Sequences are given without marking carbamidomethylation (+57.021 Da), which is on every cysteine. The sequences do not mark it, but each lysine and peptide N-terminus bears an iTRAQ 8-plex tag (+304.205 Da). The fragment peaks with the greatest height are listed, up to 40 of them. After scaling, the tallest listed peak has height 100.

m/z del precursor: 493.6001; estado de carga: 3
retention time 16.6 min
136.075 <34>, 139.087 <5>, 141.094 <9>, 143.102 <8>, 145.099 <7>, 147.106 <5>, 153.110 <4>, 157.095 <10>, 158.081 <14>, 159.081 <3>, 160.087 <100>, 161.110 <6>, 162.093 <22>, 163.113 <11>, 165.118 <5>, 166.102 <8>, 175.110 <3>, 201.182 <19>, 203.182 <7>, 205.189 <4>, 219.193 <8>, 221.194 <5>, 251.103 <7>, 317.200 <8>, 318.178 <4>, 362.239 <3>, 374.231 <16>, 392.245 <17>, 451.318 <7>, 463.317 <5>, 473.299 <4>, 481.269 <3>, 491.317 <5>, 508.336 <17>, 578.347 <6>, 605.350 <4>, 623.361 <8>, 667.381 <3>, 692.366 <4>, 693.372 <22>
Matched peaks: 451.318: y1 +K, 508.336: y2 +G, 623.361: y3 +D, 392.245: b1 +S, 491.317: b2 +V, 578.347: b3 +S, 693.372: b4 +D, 605.350: y3-18, 473.299: b2-18, 463.317: a2, 136.075: Imm-Y
Candidate peptides:
  SVSDYDGK | almost certain
Modified residues: only the fixed ones
Calculated monoisotopic mass: 1477.7874 Da
Precursor error: -6.0 ppm
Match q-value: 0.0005
From protein: Protein disulfide-isomerase (P4hb, P09103)
Neutral mass: 1477.778 Da

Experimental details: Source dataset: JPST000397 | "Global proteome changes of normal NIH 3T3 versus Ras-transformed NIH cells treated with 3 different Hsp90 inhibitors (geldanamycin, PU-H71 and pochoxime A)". Biological source: Mus musculus. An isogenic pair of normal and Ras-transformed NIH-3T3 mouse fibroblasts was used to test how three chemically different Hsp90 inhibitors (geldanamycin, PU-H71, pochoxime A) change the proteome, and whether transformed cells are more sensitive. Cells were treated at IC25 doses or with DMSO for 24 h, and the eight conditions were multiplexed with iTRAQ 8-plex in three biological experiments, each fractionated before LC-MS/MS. Conditions of this sample: material: cultured fibroblast cells; time: 24 h treatment; medium: DMEM with 10% fetal bovine serum; mixed in run: normal NIH-3T3 and Ras-transformed NIH-3T3 cells treated with vehicle (DMSO), geldanamycin, PU-H71 or pochoxime A. Digestion enzyme: trypsin. The experiment used TripleTOF 5600 as its mass spectrometer.